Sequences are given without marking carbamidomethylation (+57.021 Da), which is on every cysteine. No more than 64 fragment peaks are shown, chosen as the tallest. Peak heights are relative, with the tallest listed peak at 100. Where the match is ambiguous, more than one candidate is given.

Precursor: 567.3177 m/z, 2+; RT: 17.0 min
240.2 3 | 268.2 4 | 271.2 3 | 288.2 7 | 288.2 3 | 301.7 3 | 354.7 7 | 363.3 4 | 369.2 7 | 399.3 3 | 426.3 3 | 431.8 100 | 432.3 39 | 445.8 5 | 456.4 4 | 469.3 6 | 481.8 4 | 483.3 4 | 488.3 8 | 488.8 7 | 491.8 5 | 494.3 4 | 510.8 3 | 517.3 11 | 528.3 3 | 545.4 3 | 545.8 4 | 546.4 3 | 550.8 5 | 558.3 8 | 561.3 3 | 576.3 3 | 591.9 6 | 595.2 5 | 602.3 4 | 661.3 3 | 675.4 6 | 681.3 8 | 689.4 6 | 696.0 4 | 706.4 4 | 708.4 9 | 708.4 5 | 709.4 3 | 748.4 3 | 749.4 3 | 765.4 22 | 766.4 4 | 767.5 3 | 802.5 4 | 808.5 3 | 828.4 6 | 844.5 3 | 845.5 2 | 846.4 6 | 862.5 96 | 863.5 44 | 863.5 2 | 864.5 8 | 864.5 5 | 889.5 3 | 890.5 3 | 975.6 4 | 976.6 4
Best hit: TGLPGYKEIR
Confidence: very high
Alternatives: none
Molecular formula: C51H84N14O15
Calculated monoisotopic mass: 1132.6241 Da
Explained intensity: 61%
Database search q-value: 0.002
Source protein: Interphotoreceptor matrix proteoglycan 2 (IMPG2, Q9BZV3)
Location: 282-291
Peptide ends: one end was not made by the enzyme
Peak identities:
y2-NH3 271.2
y2 288.2
b4 369.2
y3-H2O 399.3
b5 426.3
y7 2+ 431.8
y8 2+ 488.3
y4-NH3 528.3
y4 545.4
precursor-H2O 2+ 558.3
a6 561.3
a7 689.4
y5 708.4
y6-NH3 748.4
y6 765.4
y6 isotope 766.4
b8-H2O 828.4
y7-H2O 844.5
b8 846.4
y7 862.5
y7 isotope 863.5
y8 975.6

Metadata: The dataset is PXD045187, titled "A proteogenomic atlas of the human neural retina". Sample from Homo sapiens. Experimental condition: material: neural retina; clinical group: healthy (no visual impairment). The protease used was chymotrypsin. Note that the instrument was timsTOF Pro 2. Fragment tolerance: 0.5 m/z.